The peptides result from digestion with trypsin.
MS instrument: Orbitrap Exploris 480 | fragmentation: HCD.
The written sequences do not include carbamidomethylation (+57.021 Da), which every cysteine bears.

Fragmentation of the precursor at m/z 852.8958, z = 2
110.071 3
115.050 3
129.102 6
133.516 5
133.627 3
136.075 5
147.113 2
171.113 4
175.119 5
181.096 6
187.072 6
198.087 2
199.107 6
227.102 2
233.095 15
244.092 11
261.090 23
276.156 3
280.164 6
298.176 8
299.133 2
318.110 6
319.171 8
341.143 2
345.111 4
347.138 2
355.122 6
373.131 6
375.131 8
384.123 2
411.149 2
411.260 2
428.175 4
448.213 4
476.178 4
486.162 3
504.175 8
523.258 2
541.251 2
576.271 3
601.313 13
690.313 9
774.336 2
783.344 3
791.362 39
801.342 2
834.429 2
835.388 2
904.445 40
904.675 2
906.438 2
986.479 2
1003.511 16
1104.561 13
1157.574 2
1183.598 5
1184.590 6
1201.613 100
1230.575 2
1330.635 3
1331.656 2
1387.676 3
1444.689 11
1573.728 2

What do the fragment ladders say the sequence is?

The 2+ precursor at m/z 852.8958 corresponds to a neutral mass of 1703.777 Da.

y ions, from the C-terminus, starting at water plus a proton (19.018):
y1 175.119: +156.101 = R
y3 319.171: +144.052 = a gap that may be G + S (this step gives no order)
y4 448.213: +129.042 = E
y5 576.271: +128.058 = Q
y6 690.313: +114.042 = N
y7 791.362: +101.049 = T
y8 904.445: +113.083 = L/I
y9 1003.511: +99.066 = V
y10 1104.561: +101.050 = T
y11 1201.613: +97.052 = P
y 1387.676: +186.063 = a gap that may be W, or A + D, or E + G (this step gives no order)
y 1444.689: +57.013 = G
y 1573.728: +129.039 = E
Taking the last y ion from MH+ leaves 131.06 = M

b-ion ladder, read starting at the N-terminus, from a single proton (1.007):
b2 261.090: +260.083 = a gap that may be E + M (this step gives no order)
b3 318.110: +57.020 = G
b4 375.131: +57.021 = G
b5 504.175: +129.044 = E
b 801.342: +297.167 = an unread stretch

The steps fix MEGGEPTVLTNQE[144.052]R, where a mass stands for residues that they leave open. Any L could be I.

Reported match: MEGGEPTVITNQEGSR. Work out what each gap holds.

GS accounts for the 144.052 gap (calc. 144.053).
Calculated mass 1703.778 Da; observed 1703.777 Da.

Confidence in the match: 0.99
Fragment matches:
int(GG) 115.050
int(PT-28) 171.113
y1 175.119
int(PT-18) 181.096
int(EG) 187.072
int(PT) 199.107
int(EP) 227.102
a2 233.095
int(EGG) 244.092
b2 261.090
int(PTV-18) 280.164
int(PTV) 298.176
b3 318.110
y3 319.171
int(GGEP) 341.143
a4 347.138
int(EGGE) 373.131
b4 375.131
int(PTVI) 411.260
y4 448.213
a5 476.178
b5-18 486.162
b5 504.175
y5 576.271
y11^2 601.313
y6 690.313
y7-17 774.336
y7 791.362
b8 801.342
y8 904.445
y9-17 986.479
y9 1003.511
y10 1104.561
y11-18 1183.598
y11-17 1184.590
y11 1201.613
y13 1387.676
y14 1444.689
y15 1573.728